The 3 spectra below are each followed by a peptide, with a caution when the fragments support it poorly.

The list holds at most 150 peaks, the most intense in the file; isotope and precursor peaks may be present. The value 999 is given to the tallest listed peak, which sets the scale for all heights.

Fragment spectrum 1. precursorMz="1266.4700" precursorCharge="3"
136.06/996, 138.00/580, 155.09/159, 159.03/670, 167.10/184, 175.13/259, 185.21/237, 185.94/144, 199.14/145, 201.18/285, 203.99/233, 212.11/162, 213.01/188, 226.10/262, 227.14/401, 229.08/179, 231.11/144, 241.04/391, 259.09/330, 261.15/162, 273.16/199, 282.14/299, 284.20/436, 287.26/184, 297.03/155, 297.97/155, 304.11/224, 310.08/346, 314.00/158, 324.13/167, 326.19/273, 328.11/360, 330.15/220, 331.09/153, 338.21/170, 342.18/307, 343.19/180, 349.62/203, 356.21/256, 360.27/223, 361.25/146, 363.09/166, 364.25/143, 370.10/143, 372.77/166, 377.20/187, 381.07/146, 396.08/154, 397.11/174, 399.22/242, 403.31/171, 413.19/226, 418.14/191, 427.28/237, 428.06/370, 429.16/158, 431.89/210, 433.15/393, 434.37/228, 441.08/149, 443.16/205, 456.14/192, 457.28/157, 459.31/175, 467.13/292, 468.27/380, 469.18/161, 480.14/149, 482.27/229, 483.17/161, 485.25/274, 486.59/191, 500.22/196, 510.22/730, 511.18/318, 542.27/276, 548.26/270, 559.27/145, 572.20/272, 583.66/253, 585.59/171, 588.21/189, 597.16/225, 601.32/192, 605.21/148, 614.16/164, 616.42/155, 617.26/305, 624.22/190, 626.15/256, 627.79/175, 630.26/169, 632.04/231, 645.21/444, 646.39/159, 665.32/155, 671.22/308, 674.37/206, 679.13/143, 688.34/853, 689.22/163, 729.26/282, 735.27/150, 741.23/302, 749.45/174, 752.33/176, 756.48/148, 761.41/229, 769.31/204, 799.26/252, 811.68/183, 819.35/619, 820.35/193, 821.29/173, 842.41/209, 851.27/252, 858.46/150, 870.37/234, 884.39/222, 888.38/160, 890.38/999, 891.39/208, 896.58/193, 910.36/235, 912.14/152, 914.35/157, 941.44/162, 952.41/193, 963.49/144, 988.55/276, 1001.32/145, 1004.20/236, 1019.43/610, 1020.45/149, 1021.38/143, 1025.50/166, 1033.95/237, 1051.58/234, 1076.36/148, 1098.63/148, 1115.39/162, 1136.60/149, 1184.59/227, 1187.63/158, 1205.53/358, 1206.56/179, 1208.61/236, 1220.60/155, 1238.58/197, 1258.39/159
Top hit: no confident match

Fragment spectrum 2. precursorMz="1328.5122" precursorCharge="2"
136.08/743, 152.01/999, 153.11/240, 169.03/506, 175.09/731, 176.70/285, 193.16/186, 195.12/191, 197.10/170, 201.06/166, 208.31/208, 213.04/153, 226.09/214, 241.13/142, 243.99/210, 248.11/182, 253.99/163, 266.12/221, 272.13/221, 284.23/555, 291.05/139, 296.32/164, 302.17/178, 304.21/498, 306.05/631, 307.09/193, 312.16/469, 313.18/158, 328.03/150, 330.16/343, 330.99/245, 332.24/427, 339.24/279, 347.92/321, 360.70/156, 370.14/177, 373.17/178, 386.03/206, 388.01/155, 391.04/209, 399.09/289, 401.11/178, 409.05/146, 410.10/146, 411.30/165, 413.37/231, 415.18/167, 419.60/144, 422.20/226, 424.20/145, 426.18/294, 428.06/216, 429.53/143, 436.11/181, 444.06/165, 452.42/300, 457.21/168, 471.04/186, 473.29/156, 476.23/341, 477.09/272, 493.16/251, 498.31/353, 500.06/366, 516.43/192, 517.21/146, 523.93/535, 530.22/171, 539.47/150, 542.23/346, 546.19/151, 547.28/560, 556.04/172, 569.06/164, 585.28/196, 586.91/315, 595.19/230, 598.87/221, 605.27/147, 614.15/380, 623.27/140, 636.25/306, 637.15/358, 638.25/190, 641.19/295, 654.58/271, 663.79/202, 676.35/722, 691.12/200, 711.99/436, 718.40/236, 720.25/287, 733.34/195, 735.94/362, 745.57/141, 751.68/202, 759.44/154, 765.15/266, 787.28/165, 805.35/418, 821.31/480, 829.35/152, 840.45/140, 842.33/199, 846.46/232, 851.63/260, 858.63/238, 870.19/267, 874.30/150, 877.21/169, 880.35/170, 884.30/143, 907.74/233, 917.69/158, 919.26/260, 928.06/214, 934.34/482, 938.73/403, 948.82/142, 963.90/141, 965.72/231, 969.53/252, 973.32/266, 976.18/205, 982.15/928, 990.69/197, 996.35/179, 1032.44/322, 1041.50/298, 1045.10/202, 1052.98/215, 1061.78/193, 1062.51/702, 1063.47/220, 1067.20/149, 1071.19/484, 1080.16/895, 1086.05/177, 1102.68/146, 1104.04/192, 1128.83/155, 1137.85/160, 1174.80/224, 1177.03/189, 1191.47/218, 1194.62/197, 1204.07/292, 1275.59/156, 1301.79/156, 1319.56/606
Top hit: VSDPVSS[+79.9663]S[+79.9663]ESSDQEKEEEAATER, probability 25%; VSDPVSS[+79.9663]SES[+79.9663]SDQEKEEEAATER, probability 15%; VSDPVSSS[+79.9663]ES[+79.9663]SDQEKEEEAATER, probability 10%; VSDPVSS[+79.9663]SESS[+79.9663]DQEKEEEAATER, probability 10%
What each peak is (best match): 175.09 y1, 304.21 y2, 476.23 y4, 547.28 y5, 676.35 y6, 805.35 y7, 934.34 y8, 1062.51 y9, 1191.47 y10, 1080.16 y18(2+), 302.17 b3, 399.09 b4, 498.31 b5, 585.28 b6, 919.26 b8, 530.22 y5-NH3, 169.03 b2-H2O, 821.31 b8-H3PO4, 1063.47 y9 13C

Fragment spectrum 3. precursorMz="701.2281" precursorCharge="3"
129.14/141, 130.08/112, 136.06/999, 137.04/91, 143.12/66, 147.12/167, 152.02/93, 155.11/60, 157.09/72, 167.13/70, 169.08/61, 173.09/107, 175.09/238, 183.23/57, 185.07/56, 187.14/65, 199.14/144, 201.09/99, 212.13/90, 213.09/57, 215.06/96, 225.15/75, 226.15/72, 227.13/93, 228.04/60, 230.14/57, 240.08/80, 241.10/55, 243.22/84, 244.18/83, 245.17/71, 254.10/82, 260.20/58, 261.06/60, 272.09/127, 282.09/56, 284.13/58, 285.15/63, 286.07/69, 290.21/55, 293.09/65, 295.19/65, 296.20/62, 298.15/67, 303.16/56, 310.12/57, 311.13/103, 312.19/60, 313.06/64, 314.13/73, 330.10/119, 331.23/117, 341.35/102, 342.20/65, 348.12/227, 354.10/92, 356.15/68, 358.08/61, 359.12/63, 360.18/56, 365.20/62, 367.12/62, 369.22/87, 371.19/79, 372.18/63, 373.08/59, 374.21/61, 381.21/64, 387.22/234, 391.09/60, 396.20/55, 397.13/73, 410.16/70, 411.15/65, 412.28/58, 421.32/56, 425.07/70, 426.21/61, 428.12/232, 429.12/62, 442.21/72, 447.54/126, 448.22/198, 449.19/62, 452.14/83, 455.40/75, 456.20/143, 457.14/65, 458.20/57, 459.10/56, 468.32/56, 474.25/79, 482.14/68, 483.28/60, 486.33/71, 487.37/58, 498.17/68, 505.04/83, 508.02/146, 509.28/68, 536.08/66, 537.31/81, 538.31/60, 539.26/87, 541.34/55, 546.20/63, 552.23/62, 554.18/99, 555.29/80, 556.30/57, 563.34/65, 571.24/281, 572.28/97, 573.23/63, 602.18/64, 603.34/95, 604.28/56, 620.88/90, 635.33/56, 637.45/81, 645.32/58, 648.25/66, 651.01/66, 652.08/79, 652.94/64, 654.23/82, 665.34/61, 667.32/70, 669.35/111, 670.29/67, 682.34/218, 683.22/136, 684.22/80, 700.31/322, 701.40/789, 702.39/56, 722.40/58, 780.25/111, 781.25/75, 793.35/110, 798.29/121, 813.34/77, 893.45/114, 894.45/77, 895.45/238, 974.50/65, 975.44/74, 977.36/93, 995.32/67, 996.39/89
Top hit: GPS[+79.9663]SQEDES[+79.9663]GGLEDS[+79.9663]PDR, probability 50%; GPSS[+79.9663]QEDES[+79.9663]GGLEDS[+79.9663]PDR, probability 45%
What each peak is (best match): 175.09 y1, 290.21 y2, 387.22 y3, 554.18 y4, 669.35 y5, 798.29 y6, 155.11 b2, 539.26 b9(2+), 369.22 y3-H2O, 571.24 y5-H3PO4, 780.25 y6-H2O, 813.34 y7-H3PO4, 311.13 b4-H3PO4, 456.20 y4-H3PO4 or y7(2+), 572.28 y5-H3PO4 13C

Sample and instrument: Source species: Mus musculus. These spectra were measured on Orbitrap Fusion Lumos. Fragment tolerance: 0.5 m/z.